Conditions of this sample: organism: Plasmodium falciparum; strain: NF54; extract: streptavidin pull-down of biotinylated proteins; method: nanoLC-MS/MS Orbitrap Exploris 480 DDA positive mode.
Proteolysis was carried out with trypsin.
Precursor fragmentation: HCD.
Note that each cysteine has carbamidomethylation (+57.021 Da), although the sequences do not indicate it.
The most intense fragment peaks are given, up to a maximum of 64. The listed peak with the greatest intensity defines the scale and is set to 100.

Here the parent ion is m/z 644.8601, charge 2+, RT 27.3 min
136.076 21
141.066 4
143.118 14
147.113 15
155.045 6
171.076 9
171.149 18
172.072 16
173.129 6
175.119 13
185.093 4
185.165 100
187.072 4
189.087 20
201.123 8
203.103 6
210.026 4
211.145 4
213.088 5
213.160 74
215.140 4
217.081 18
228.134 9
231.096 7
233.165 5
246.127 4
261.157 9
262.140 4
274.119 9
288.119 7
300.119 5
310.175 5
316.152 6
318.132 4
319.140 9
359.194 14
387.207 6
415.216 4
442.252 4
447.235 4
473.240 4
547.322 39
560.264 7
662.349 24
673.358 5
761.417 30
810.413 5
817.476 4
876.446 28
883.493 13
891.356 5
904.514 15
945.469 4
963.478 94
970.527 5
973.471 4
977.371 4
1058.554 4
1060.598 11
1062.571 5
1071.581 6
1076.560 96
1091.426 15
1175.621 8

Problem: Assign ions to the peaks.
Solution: {"173.129": "internal-IS-CO", "175.119": "y1", "185.165": "a2", "201.123": "internal-IS", "213.160": "b2", "215.140": "internal-TI", "316.152": "internal-ISD", "415.216": "internal-VISD", "473.240": "y9-H2O++", "547.322": "y5", "662.349": "y6", "761.417": "y7", "876.446": "y8", "945.469": "y9-H2O", "963.478": "y9", "1058.554": "y10-H2O", "1076.560": "y10", "1175.621": "y11"}

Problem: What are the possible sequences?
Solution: IVISDVDGTITR, high, 99%
Likely also present: SETSPLISYYK, 2+, precursor 644.33. Ions: y1 147.113, b2 217.081, y2 310.175, b3 318.132, y5 673.358, y7 883.493, y8 970.527, y9 1071.581